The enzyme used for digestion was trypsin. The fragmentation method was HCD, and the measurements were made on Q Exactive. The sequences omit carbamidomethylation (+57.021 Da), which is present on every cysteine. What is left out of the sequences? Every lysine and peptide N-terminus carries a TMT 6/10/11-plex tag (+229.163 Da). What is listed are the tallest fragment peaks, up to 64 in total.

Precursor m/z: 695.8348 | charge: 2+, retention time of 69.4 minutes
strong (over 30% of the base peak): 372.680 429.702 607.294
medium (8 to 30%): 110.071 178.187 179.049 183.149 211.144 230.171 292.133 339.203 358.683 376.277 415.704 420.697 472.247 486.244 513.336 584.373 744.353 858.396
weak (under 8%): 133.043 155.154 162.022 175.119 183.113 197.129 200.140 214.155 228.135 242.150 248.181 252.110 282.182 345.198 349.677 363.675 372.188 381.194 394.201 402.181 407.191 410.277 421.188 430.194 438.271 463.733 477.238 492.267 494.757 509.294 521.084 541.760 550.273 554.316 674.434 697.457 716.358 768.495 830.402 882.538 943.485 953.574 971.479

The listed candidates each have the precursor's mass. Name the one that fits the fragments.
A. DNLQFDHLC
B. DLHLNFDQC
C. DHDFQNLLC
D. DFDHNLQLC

D: DFDHNLQLC. Compare the matched b and y ions: 4 for A, 2 for B, 6 for C and 12 for D.

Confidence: confident
Assigned peaks: 110.071 imm. H | 133.043 imm. C(cam) | 179.049 y_1 | 200.140 int NL-28 | 214.155 int LQ-28 | 228.135 int NL | 230.171 intact tag | 242.150 int LQ | 252.110 int HN | 292.133 y_2 | 345.198 b_1 | 363.675 b_4-18(2+) | 372.680 b_4(2+) | 402.181 y_3-18 | 420.697 b_5-18(2+) | 421.188 b_5-17(2+) | 429.702 b_5(2+) | 477.238 b_6-18(2+) | 486.244 b_6(2+) | 492.267 b_2 | 541.760 b_7-17(2+) | 550.273 b_7(2+) | 607.294 b_3 | 716.358 a_4 | 744.353 b_4 | 830.402 a_5 | 858.396 b_5 | 943.485 a_6 | 971.479 b_6